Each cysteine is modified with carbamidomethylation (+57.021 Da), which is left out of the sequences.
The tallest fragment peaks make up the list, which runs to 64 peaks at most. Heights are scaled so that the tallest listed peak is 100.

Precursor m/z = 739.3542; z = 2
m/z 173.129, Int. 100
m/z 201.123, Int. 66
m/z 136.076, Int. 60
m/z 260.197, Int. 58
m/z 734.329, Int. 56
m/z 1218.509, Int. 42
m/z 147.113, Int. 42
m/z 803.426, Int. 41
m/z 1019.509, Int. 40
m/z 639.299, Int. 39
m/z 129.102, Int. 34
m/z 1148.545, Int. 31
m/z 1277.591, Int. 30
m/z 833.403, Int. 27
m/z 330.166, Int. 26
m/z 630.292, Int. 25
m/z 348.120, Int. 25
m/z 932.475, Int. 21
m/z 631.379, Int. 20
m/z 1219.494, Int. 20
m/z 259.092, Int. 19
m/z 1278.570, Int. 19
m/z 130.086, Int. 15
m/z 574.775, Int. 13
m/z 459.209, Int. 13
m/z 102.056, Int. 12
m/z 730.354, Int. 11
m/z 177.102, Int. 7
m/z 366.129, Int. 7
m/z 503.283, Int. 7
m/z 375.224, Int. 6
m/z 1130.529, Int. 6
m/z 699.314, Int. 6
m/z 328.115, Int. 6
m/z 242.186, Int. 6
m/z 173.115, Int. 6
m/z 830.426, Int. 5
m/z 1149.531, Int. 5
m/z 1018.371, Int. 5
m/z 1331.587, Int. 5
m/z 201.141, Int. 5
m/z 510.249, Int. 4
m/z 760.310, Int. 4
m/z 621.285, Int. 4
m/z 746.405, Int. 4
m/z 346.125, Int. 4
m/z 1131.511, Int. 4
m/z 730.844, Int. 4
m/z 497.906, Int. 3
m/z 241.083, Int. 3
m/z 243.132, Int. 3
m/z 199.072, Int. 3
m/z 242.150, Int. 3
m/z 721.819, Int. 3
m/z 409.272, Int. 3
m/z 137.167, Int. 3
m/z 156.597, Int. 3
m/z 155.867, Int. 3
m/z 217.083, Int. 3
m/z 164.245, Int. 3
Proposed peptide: SLEESEGN[Deamidated]KQDLK
Match confidence: near certain
Elemental formula: C60H100N16O27
Matched intensity: 73%
Bonds covered: 11 of 12
Protein: Cytoskeleton-associated protein 4 (CKAP4, Q07065)
Location: 275-287
Organism: Homo sapiens
Neutral mass: 1476.694 Da
Residues the ladder does not order: S1-L2
Assigned peaks:
173.129 a2
201.123 b2
260.197 y2
1218.509 b11
147.113 y1
803.426 y7
1019.509 y9
639.299 y11^2+
129.102 y1-H2O
1148.545 y10
1277.591 y11
330.166 b3
630.292 y11-H2O^2+
932.475 y8
631.379 y5
259.092 EE internal
130.086 y1-NH3
574.775 y10^2+
459.209 b4
102.056 imm(E)
730.354 precursor-H2O^2+
503.283 y4
375.224 y3
1130.529 y10-H2O
328.115 EES-H2O internal
242.186 y2-H2O
1331.587 b12
510.249 y9^2+
746.405 y6
346.125 EES internal
1131.511 y10-NH3
730.844 precursor-NH3^2+
241.083 EE-H2O internal
243.132 LE internal
199.072 ES-H2O internal
217.083 ES internal

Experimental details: The sample was sourced from Homo sapiens. The sample: run type: fraction series; strain: Hep3B; material: cells; health: hepatocellular carcinoma; method: Q Exactive, data-dependent LC-MS/MS; fraction: fraction 4. Fragmentation was done with HCD.